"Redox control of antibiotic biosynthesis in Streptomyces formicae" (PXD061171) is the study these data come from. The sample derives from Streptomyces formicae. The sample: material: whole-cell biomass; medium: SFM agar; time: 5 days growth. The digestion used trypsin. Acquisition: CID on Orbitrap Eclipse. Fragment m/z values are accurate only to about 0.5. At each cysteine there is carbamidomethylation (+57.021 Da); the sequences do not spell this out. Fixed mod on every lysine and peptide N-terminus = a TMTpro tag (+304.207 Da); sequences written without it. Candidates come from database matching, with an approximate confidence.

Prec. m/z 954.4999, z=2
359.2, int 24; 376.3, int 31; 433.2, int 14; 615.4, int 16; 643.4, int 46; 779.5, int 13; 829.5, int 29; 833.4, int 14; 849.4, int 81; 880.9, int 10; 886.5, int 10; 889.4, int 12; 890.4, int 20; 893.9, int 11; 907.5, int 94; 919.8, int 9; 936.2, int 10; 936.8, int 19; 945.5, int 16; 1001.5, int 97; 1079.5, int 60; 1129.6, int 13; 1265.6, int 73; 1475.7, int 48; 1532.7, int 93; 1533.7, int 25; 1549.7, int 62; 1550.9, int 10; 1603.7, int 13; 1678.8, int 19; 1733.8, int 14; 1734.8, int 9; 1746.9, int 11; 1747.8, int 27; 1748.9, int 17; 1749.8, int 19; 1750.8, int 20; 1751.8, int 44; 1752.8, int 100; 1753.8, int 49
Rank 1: AGPIWGDQSFADLAR
Match confidence: 99%
Modifications: only the fixed ones | Chemical formula: C80[13C]7H131N21[15N]2O25 | Theoretical neutral mass: 1906.9862 Da | Precursor mass error: -0.5 ppm | Bond coverage: 9 of 14 | Source protein: Gamma-glutamyl-hercynylcysteine sulfoxide hydrolase (egtC, A0A291QLX8) | Residues: 63-77 | Taxon: Streptomyces formicae | Measured neutral mass: 1906.985 Da | Order not shown by the fragments: P3-I4, S9-D12, L13-A14
Peak annotations: {"359.2": "y3", "376.3": "b1", "433.2": "b2", "615.4": "a4", "643.4": "b4", "779.5": "y7", "829.5": "b5", "886.5": "b6", "889.4": "y8-H2O", "890.4": "y8-NH3", "907.5": "y8", "945.5": "precursor-H2O++", "1001.5": "b7", "1079.5": "y10", "1129.6": "b8", "1265.6": "y11", "1475.7": "y13", "1532.7": "y14", "1533.7": "y14 isotope", "1549.7": "b12", "1550.9": "b12 isotope", "1733.8": "b14", "1734.8": "b14 isotope"}